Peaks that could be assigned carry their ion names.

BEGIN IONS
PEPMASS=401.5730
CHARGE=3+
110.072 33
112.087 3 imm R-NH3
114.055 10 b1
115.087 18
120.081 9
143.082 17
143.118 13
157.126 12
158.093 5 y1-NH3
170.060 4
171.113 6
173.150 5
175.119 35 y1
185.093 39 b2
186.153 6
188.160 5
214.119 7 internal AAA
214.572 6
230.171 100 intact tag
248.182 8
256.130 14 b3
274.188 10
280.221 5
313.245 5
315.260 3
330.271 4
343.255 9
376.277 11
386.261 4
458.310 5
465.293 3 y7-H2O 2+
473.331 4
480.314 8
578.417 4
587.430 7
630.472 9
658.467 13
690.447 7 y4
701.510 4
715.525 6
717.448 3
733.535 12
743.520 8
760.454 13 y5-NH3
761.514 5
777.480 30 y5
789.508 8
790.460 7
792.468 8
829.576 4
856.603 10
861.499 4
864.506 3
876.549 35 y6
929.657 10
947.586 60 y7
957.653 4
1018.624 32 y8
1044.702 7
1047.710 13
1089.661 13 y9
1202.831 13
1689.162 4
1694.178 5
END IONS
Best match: (ac)-AAAAVSSAK(tmt)R [firm]
Elemental formula: C48[13C]4H92N15[15N]O16
Mass error: -0.8 ppm
Intensity explained: 52%
Protein: 5-formyltetrahydrofolate cyclo-ligase (MTHFS, P49914)
Taxon: Homo sapiens
Precursor neutral mass: 1201.697 Da
Order not shown by the fragments: S7-K9

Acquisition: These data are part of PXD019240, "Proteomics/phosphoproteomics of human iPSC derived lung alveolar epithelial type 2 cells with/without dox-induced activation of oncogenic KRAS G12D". The sample analysed here came from Homo sapiens. Sample conditions: strain: iPSC line with NKX2-1 GFP and SFTPC tdTomato reporters; material: iPSC-derived alveolar epithelial type 2 cells; genotype: doxycycline-inducible KRAS G12D in AAVS1; extract: whole proteome; tmt mix: doxycycline vs vehicle. Digestion of the proteins employed trypsin. The measurements were made on Q Exactive HF-X. These are deconvoluted peaks, so an ion of higher charge, the precursor included, can appear at its 1+ m/z.